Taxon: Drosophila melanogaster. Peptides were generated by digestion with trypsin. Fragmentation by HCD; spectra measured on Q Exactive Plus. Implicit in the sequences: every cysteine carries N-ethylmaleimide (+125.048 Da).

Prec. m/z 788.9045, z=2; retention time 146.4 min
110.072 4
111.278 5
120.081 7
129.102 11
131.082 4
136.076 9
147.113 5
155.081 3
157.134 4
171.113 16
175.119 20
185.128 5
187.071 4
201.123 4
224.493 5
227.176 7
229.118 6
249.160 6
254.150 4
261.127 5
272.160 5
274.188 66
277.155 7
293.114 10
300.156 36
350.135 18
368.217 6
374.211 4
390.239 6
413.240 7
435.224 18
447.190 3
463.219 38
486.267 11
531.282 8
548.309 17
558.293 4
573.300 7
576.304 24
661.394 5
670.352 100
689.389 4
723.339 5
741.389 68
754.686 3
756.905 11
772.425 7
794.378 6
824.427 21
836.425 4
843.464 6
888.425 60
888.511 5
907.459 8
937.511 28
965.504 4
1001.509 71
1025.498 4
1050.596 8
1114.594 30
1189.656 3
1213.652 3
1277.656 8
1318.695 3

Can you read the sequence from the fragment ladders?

For precursor m/z 788.9045 and charge 2+: neutral mass 1575.794 Da.

y ions: C-terminus first, starting mass water plus a proton (19.018):
y1 175.119: +156.101 = R
y2 274.188: +99.069 = V
y4 486.267: +212.079 = a gap that could be D + P
y5 573.300: +87.033 = S
y6 670.352: +97.052 = P
y7 741.389: +71.037 = A
y8 888.425: +147.036 = M(+15.99)
y9 1001.509: +113.084 = L/I
y10 1114.594: +113.085 = L/I
y11 1277.656: +163.062 = Y
The gap from the last y ion to the whole peptide (MH+) is 299.15, which corresponds to a gap that could be L/I + W

Reading from the N-terminal end, the b series starts at a proton (1.007):
b2 171.113: +170.106 = a gap that could be A + V, or G + L/I
b3 300.156: +129.043 = E
b4 463.219: +163.063 = Y
b5 576.304: +113.085 = L/I
b6 689.389: +113.085 = L/I
b7 836.425: +147.036 = M(+15.99)
b8 907.459: +71.034 = A

These steps get as far as <170.106>EYLLM[Oxidation]APS<212.079>VR, leaving the gaps open. Leu and Ile weigh the same, so both are written L.

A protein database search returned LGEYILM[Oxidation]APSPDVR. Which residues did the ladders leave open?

170.106 Da is LG, whose residues add up to 170.106.
212.079 Da is PD, whose residues add up to 212.080.
Peptide mass: 1575.797 Da (calculated).

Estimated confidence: 99%
Peaks accounted for:
136.076	immonium Y
171.113	b2
175.119	y1
187.071	internal-GE
227.176	internal-IL
249.160	internal-YI-CO
261.127	internal-LM[Oxidation]
272.160	a3
274.188	y2
277.155	internal-YI
293.114	internal-EY
300.156	b3
350.135	internal-GEY
374.211	internal-ILM[Oxidation]
390.239	internal-YIL
435.224	a4
463.219	b4
486.267	y4
548.309	a5
558.293	b5-H2O
573.300	y5
576.304	b5
661.394	a6
670.352	y6
689.389	b6
741.389	y7
756.905	parent-CH4SO++
772.425	b7-CH4SO
824.427	y8-CH4SO
836.425	b7
843.464	b8-CH4SO
888.425	y8
907.459	b8
937.511	y9-CH4SO
1001.509	y9
1050.596	y10-CH4SO
1114.594	y10
1213.652	y11-CH4SO
1277.656	y11